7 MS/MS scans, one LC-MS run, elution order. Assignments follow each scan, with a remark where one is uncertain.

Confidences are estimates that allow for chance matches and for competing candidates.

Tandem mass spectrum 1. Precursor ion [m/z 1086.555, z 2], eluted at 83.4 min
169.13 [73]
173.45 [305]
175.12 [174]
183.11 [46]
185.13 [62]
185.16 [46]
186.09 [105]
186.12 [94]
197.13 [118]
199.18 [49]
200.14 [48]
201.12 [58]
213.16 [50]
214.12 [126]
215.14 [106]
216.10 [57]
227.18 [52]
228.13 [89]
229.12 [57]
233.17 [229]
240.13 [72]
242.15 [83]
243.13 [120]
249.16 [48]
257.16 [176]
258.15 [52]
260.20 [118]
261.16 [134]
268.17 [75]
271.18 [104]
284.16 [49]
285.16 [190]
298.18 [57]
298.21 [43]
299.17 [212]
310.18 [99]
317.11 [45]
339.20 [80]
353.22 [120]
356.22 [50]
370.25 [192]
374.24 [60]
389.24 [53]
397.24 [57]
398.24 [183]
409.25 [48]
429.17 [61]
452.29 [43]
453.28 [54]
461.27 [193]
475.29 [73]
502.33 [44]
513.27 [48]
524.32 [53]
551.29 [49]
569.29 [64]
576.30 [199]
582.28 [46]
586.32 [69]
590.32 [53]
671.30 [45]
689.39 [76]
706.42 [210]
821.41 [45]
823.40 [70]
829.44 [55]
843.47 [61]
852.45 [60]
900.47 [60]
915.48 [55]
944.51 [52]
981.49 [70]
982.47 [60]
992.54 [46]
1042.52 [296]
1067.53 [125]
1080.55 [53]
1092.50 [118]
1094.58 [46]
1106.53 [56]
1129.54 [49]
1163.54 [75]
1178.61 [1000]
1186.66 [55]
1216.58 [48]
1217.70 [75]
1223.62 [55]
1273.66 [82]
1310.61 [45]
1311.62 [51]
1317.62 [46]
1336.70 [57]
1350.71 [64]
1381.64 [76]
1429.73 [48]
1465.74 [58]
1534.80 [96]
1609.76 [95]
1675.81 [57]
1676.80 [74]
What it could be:
1. VGGALVDMNEIQ[Deamidated]THPTVVYK 45%
2. VGGALVDMN[Deamidated]EIQTHPTVVYK 45%
From protein: Urocanate reductase (HMPREF0397_1462, D5RE27)
Species: Fusobacterium nucleatum
Observed mass: 2171.095 Da
Annotated peaks (top candidate):
m/z 186.12: a3
m/z 214.12: b3
m/z 257.16: a4
m/z 285.16: b4
m/z 310.18: y2
m/z 370.25: a5
m/z 398.24: b5
m/z 409.25: y3
m/z 689.39: y6-NH3
m/z 706.42: y6
m/z 843.47: y7
m/z 944.51: y8
m/z 1311.62: b13-H2O
m/z 1429.73: y12
m/z 1675.81: y14
m/z 1676.80: y14 iso1

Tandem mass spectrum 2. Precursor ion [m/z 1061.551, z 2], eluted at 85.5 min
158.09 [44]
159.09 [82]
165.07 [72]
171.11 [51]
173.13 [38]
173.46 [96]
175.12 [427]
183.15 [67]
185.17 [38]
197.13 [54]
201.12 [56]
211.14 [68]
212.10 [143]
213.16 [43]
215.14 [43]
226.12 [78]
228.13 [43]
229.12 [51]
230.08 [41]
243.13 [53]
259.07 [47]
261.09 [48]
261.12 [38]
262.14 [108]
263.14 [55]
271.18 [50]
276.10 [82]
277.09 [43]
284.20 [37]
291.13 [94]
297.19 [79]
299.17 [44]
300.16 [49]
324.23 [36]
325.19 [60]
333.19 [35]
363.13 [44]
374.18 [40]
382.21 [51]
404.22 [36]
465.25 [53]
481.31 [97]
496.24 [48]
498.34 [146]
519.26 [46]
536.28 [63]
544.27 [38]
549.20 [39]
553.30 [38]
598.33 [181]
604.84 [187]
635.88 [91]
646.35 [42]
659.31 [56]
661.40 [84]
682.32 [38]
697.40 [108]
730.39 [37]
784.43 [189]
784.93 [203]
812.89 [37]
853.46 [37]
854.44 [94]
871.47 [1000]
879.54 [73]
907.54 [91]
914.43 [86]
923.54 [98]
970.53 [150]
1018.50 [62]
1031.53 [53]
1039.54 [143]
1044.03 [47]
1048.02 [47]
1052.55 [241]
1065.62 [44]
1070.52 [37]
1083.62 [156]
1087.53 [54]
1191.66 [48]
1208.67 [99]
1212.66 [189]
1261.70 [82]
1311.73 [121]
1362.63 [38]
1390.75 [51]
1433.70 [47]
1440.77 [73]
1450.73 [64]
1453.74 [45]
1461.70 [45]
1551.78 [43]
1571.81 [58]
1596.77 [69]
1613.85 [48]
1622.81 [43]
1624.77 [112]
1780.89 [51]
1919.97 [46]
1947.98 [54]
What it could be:
1. PGGLGTATSGDREYVYPLLR 99%
Bonds covered: 10 of 19
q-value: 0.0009
From protein: 2-dehydro-3-deoxyphosphooctonate aldolase (kdsA, Q8RE91)
Species: Fusobacterium nucleatum
Observed mass: 2121.087 Da
Residues the ladder does not order: P1-G3, T6-D11, P17-L19
Annotated peaks:
m/z 158.09: y1-NH3
m/z 175.12: y1
m/z 212.10: b3
m/z 228.13: internal-GGL
m/z 271.18: y2-NH3
m/z 297.19: a4
m/z 324.23: internal-PLL
m/z 325.19: b4
m/z 382.21: b5
m/z 465.25: b6-H2O
m/z 481.31: y4-NH3
m/z 498.34: y4
m/z 536.28: b7-H2O
m/z 661.40: y5
m/z 812.89: b16^2
m/z 914.43: b11
m/z 923.54: y7
m/z 1052.55: parent-H2O^2
m/z 1070.52: b12
m/z 1191.66: y9-NH3
m/z 1208.67: y9
m/z 1362.63: b14
m/z 1433.70: a15
m/z 1450.73: y12-NH3
m/z 1461.70: b15
m/z 1551.78: y13-NH3
m/z 1596.77: a16
m/z 1622.81: y14-NH3
m/z 1624.77: b16
m/z 1780.89: y16-NH3
m/z 1947.98: b19

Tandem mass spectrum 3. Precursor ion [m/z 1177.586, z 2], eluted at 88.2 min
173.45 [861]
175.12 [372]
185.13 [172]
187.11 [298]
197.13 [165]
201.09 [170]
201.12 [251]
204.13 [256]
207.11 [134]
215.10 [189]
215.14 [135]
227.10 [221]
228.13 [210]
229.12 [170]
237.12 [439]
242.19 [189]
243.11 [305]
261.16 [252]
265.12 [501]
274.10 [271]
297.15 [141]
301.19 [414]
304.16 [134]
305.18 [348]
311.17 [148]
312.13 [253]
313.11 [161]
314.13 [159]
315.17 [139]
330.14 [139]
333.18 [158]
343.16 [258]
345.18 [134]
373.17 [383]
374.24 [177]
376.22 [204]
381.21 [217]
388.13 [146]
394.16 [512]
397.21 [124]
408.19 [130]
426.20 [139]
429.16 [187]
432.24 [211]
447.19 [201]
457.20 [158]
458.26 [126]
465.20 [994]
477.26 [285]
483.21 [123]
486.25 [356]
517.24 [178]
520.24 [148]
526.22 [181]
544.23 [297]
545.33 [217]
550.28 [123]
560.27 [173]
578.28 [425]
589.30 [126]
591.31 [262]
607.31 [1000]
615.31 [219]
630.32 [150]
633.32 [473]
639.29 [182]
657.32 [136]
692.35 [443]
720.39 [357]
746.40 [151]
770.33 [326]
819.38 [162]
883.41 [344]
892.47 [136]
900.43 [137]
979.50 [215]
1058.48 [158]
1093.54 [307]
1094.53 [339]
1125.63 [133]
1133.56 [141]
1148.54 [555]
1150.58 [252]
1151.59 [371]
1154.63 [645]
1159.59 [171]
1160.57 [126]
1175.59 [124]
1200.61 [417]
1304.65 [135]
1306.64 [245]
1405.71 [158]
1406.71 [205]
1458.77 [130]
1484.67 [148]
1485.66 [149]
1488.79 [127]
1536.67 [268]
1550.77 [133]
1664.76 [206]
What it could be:
1. DVQNSLGAYVNVNSSITNTATGK with an M+1 precursor 99%
Bonds covered: 16 of 22
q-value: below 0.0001
From protein: Fusobacterium outer membrane protein family (HMPREF0397_1154, D5RD69)
Species: Fusobacterium nucleatum
Observed mass: 2353.157 Da (M+1 peak)
Residues the ladder does not order: D1-V2, G7-Y9, N11-V12, S15-I16, G22-K23
Annotated peaks:
m/z 187.11: a2
m/z 204.13: y2
m/z 215.10: b2
m/z 305.18: y3
m/z 315.17: a3
m/z 343.16: b3
m/z 376.22: y4
m/z 457.20: b4
m/z 477.26: y5
m/z 526.22: b5-H2O
m/z 544.23: b5
m/z 591.31: y6
m/z 657.32: b6
m/z 692.35: y7
m/z 892.47: y9
m/z 979.50: y10
m/z 1093.54: y11
m/z 1175.59: y12-NH3
m/z 1306.64: y13
m/z 1405.71: y14
m/z 1406.71: y14 iso1
m/z 1550.77: y15-H2O

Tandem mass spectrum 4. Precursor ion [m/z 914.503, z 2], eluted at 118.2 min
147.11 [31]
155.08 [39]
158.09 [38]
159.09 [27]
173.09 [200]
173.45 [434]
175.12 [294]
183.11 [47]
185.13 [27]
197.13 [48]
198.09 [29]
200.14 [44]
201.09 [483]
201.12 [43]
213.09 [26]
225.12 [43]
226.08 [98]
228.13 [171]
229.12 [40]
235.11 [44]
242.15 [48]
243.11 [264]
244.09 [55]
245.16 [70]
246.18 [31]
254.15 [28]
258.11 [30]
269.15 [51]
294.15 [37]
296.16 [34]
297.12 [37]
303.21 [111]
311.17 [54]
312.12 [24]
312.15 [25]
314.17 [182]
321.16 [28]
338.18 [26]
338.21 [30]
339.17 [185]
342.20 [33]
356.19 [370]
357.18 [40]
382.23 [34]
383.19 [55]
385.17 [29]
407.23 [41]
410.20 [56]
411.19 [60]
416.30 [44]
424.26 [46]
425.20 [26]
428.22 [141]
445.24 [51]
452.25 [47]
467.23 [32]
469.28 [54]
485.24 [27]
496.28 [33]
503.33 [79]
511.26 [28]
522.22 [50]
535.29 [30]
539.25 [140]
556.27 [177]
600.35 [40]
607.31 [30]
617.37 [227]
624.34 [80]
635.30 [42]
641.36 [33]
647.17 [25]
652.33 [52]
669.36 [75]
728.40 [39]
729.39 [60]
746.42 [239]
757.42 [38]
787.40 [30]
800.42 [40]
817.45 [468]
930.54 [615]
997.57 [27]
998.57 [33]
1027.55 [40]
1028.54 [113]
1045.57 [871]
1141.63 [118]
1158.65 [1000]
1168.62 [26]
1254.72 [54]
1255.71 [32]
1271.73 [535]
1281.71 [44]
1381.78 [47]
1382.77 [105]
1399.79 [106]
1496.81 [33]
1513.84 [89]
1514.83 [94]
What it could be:
1. AELNQLLDLAENSIKR with an M+1 precursor 98%
Bonds covered: 14 of 15
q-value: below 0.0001
From protein: Multifunctional fusion protein (rph, D5RCS6)
Species: Fusobacterium nucleatum
Observed mass: 1826.991 Da (M+1 peak)
Residues the ladder does not order: A1-E2
Annotated peaks:
m/z 158.09: y1-NH3
m/z 173.09: a2
m/z 175.12: y1
m/z 183.11: internal-SI-H2O
m/z 185.13: internal-LA
m/z 200.14: internal-LN-CO
m/z 201.09: b2
m/z 201.12: internal-SI
m/z 226.08: internal-EN-H2O
m/z 228.13: internal-LN
m/z 229.12: internal-LD
m/z 242.15: internal-QL
m/z 243.11: internal-NQ
m/z 244.09: internal-EN
m/z 296.16: b3-H2O
m/z 303.21: y2
m/z 314.17: b3
m/z 339.17: internal-ELN-H2O
m/z 342.20: internal-LLD
m/z 356.19: internal-LNQ
m/z 357.18: internal-ELN
m/z 410.20: b4-H2O
m/z 411.19: b4-NH3
m/z 416.30: y3
m/z 428.22: b4
m/z 469.28: internal-LNQL
m/z 485.24: internal-ELNQ
m/z 503.33: y4
m/z 539.25: b5-NH3
m/z 556.27: b5
m/z 600.35: y5-NH3
m/z 617.37: y5
m/z 641.36: a6
m/z 652.33: b6-NH3
m/z 669.36: b6
m/z 728.40: y6-H2O
m/z 729.39: y6-NH3
m/z 746.42: y6
m/z 757.42: y13^2
m/z 800.42: y7-NH3
m/z 817.45: y7
m/z 930.54: y8
m/z 1027.55: y9-H2O
m/z 1028.54: y9-NH3
m/z 1045.57: y9
m/z 1141.63: y10-NH3
m/z 1158.65: y10
m/z 1271.73: y11
m/z 1381.78: y12-H2O
m/z 1382.77: y12-NH3
m/z 1399.79: y12
m/z 1496.81: y13-NH3
m/z 1513.84: y13
m/z 1514.83: y13 iso1

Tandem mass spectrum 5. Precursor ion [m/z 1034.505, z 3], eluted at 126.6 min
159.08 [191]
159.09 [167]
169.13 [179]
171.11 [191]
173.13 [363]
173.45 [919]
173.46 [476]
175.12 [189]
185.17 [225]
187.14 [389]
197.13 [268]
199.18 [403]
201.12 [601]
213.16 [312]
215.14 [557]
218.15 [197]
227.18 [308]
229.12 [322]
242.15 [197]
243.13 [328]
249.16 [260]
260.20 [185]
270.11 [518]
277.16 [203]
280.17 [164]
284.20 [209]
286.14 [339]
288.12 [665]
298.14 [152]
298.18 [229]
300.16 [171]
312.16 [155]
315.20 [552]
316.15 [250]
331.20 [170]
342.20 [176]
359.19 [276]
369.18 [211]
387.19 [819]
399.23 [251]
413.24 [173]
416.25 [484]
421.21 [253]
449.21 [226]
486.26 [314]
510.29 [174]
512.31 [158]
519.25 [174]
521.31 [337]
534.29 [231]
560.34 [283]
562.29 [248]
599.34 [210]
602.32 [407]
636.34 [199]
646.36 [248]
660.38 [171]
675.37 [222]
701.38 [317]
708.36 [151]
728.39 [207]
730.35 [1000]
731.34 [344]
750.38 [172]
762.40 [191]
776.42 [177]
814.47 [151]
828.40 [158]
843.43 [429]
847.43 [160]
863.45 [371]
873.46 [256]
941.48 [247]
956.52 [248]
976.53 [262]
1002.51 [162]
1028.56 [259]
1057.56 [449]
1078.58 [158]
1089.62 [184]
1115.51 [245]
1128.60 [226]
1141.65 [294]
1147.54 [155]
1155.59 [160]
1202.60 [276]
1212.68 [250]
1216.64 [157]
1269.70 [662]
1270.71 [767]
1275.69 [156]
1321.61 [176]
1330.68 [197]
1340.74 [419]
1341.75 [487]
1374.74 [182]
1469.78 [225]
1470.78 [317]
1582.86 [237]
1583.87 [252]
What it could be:
1. LGDYILTPVTFSSIDSASSSYFNN[Deamidated]NFIK 85%
Bonds covered: 12 of 27
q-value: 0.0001
From protein: Uncharacterized protein (HMPREF0397_0878, D5RCE3)
Species: Fusobacterium nucleatum
Observed mass: 3100.493 Da
Residues the ladder does not order: L1-G2, P8-A17, S20-F22, N25-F26, I27-K28
Annotated peaks:
m/z 171.11: b2
m/z 260.20: y2
m/z 286.14: b3
m/z 421.21: a4
m/z 449.21: b4
m/z 521.31: y4
m/z 534.29: a5
m/z 562.29: b5
m/z 636.34: y5
m/z 675.37: b6
m/z 731.34: y13-H2O^2
m/z 750.38: y6
m/z 776.42: b7
m/z 1147.54: y9
m/z 1321.61: y11

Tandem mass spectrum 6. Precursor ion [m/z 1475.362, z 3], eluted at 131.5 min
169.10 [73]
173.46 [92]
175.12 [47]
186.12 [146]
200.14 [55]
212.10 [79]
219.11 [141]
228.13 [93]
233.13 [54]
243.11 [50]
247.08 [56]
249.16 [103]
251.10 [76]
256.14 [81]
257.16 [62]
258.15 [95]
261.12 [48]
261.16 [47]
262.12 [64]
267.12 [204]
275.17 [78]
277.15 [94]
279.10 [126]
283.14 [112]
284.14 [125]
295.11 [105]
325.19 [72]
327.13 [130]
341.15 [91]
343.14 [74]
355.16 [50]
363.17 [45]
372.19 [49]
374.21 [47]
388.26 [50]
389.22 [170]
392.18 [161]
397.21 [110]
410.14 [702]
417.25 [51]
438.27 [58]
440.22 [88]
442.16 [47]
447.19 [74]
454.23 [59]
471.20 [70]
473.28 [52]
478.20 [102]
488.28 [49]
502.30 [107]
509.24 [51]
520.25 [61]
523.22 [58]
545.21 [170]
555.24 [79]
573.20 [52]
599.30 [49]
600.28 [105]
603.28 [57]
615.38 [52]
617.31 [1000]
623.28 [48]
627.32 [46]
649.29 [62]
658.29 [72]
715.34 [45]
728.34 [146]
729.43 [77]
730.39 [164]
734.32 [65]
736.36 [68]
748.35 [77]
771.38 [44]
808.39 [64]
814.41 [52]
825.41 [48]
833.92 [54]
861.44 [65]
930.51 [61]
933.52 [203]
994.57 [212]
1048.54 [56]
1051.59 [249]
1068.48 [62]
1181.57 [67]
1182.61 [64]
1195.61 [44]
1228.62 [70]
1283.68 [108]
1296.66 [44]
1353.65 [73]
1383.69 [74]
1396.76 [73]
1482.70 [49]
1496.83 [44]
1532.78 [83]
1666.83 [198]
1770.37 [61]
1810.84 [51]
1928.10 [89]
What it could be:
1. YMDYLPAYDLEFFRVDEPTEPALDPNDLYSIIPMNQK with an M+1 precursor 85%
2. YMDYLPAYDLEFFRVDEPTEPALDPN[Deamidated]DLYSIIPMNQK 5%
Bonds covered: 9 of 36
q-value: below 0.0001
From protein: Glutaconyl-CoA decarboxylase subunit alpha (gcdA, D5RC23)
Species: Fusobacterium nucleatum
Observed mass: 4423.064 Da (M+1 peak)
Residues the ladder does not order: Y1-M2, L5-D24, P25-Y29, S30-I31, P33-M34, Q36-K37
Annotated peaks (top candidate):
m/z 257.16: y2-H2O
m/z 258.15: y2-NH3
m/z 267.12: a2
m/z 275.17: y2
m/z 295.11: b2
m/z 327.13: internal-DPN
m/z 343.14: internal-PMN
m/z 372.19: y3-NH3
m/z 374.21: internal-YLP
m/z 389.22: y3
m/z 392.18: internal-DYL
m/z 397.21: internal-PALD
m/z 410.14: b3
m/z 440.22: internal-LDPN
m/z 442.16: internal-DPND
m/z 447.19: internal-PAYD
m/z 471.20: internal-PMNQ
m/z 523.22: internal-MDYL
m/z 545.21: a4
m/z 573.20: b4
m/z 600.28: y5-NH3
m/z 603.28: internal-PNDLY
m/z 617.31: y5
m/z 730.39: y6
m/z 930.51: y8
m/z 1532.78: y13

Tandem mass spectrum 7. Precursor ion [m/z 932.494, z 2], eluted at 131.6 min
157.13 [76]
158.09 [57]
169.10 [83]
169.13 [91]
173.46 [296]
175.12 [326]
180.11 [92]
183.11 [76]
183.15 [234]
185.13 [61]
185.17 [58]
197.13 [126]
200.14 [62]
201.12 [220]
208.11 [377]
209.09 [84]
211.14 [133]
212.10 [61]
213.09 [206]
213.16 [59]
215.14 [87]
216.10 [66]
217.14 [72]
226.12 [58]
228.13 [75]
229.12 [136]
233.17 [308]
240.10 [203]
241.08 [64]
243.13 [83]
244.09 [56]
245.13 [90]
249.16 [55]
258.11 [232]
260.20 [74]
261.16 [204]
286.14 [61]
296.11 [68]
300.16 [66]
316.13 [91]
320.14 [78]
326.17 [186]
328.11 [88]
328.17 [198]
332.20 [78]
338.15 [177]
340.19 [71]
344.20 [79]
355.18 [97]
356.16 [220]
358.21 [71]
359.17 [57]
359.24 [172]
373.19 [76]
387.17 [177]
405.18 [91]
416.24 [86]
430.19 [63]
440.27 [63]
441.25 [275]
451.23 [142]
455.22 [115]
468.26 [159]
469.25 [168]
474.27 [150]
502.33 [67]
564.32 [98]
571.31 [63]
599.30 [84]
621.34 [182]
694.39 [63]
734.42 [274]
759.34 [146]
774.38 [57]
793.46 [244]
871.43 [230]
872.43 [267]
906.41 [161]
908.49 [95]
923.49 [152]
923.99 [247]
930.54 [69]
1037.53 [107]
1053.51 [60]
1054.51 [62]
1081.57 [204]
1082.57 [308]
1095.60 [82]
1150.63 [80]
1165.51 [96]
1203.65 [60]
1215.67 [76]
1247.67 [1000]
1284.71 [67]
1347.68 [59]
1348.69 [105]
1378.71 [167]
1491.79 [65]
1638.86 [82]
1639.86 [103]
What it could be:
1. QPFLMPIEDVFTITGR 99%
Bonds covered: 9 of 15
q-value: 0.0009
From protein: Elongation factor Tu (tuf, Q8R603)
Species: Fusobacterium nucleatum
Observed mass: 1862.973 Da
Residues the ladder does not order: Q1-P2, P6-I7, F11-G15
Annotated peaks:
m/z 158.09: y1-NH3
m/z 175.12: y1
m/z 208.11: b2-H2O
m/z 209.09: b2-NH3
m/z 226.12: b2
m/z 340.19: internal-PIE
m/z 355.18: b3-H2O
m/z 356.16: b3-NH3
m/z 358.21: internal-PFL
m/z 373.19: b3
m/z 455.22: internal-PIED
m/z 468.26: b4-H2O
m/z 469.25: b4-NH3
m/z 599.30: b5-H2O
m/z 694.39: y6
m/z 793.46: y7
m/z 908.49: y8
m/z 923.49: parent-H2O^2
m/z 923.99: parent-H2O^2 iso1
m/z 1037.53: y9
m/z 1053.51: b9-H2O
m/z 1054.51: b9-H2O iso1
m/z 1247.67: y11
m/z 1378.71: y12
m/z 1491.79: y13
m/z 1638.86: y14
m/z 1639.86: y14 iso1

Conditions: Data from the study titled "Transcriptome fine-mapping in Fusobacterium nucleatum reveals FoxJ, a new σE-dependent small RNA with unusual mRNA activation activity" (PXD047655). Derived from Fusobacterium nucleatum subsp. nucleatum ATCC 23726. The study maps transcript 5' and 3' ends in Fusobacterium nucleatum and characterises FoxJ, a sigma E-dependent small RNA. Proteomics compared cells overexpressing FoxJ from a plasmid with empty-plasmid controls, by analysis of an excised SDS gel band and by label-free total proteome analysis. Conditions of this sample: strain: ATCC 23726; material: cells; genome: NZ_CP028109.1. Digestion: trypsin. Peptides were fragmented with HCD and the spectra were recorded on Orbitrap Fusion.